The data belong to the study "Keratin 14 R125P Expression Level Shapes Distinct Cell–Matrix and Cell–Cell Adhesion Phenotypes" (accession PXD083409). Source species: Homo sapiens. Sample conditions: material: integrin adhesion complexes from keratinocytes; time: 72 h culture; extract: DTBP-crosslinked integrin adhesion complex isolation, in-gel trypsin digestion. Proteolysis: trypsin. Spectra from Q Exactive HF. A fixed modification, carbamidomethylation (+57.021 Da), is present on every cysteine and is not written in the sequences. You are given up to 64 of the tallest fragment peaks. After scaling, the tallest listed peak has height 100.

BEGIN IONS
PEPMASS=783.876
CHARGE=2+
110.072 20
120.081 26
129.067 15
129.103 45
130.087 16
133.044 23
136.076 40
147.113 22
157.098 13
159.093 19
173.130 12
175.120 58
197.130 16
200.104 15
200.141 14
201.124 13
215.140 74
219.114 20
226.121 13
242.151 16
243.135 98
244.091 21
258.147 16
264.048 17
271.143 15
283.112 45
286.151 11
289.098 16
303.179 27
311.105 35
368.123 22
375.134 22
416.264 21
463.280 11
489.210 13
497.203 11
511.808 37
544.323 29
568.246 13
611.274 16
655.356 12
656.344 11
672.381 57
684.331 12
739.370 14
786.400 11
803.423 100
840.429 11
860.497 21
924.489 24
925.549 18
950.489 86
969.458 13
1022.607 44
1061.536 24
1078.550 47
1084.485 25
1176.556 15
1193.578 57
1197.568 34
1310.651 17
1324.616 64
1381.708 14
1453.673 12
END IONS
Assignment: IQ[+0.9840]MDQFMQQLQR
Certainty: confident, 99%
PTMs: deamidation on Q2
Calculated mass: 1565.7330 Da
Share of listed intensity explained: 49%
Cleavages seen: 11 of 11
Species: Homo sapiens
Measured neutral mass: 1565.737 Da
Order not fixed by the main ion series: none
Identified fragments: 175.120 -> y1; 303.179 -> y2; 416.264 -> y3; 544.323 -> y4; 672.381 -> y5; 803.423 -> y6; 950.489 -> y7; 1078.550 -> y8; 1193.578 -> y9; 1324.616 -> y10; 1453.673 -> y11; 243.135 -> b2; 286.151 -> y2-NH3; 655.356 -> y5-NH3; 786.400 -> y6-NH3; 1176.556 -> y9-NH3; 215.140 -> a2; 242.151 -> QL internal; 375.134 -> MDQ internal; 120.081 -> imm F